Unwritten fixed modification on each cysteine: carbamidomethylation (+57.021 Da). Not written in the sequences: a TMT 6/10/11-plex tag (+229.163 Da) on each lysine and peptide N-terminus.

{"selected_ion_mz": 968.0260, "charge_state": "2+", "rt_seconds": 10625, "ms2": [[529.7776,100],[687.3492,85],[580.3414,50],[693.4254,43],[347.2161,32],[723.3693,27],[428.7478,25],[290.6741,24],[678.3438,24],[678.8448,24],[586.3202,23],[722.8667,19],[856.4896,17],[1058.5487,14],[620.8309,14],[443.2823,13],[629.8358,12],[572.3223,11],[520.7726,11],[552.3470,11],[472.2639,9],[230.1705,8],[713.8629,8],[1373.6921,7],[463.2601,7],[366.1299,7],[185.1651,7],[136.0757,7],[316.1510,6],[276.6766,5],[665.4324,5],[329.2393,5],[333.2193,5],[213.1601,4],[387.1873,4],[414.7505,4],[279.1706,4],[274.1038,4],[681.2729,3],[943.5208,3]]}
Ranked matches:
1. VNHLYSDLSDALVIF, probability 99%
Molecular formula: C87[13C]4H140N19[15N]O26 | Calculated mass: 1934.0352 Da | Matched intensity: 82% | Bonds covered: 12 of 14 | From protein: Plastin-2 (LCP1, P13796) | Protein positions: 413-427 | Species: Homo sapiens | Neutral mass: 1934.037 Da | Specificity: one end was not made by the enzyme
Ions assigned: 529.78 is b7++, 687.35 is b10++, 580.34 is b3, 693.43 is b4, 723.37 is b11++ iso1, 678.34 is b10-H2O++, 678.84 is b10-H2O++ iso1, 586.32 is b8++, 722.87 is b11++, 856.49 is b5, 1058.55 is b7, 620.83 is b9-H2O++, 443.28 is b2, 629.84 is b9++, 520.77 is b7-H2O++, 552.35 is a3, 230.17 is cleaved tag, 713.86 is b11-H2O++, 1373.69 is b10, 366.13 is int. YSD, 185.17 is int. LV-CO, 136.08 is imm Y, 316.15 is int. SDL, 665.43 is a4, 329.24 is b1, 213.16 is int. LV, 387.19 is int. LSDA, 279.17 is y2, 274.10 is int. SDA, 943.52 is b6

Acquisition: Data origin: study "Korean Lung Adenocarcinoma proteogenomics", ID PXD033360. Sample species: Homo sapiens. Experimental condition: material: lung tissue; clinical group: never-smoker lung adenocarcinoma without EGFR or ALK alteration; extract: tryptic peptides, high-pH reversed-phase fraction, global proteome; fraction: 3. Proteins were cut into peptides with trypsin. Setup: Q Exactive, HCD.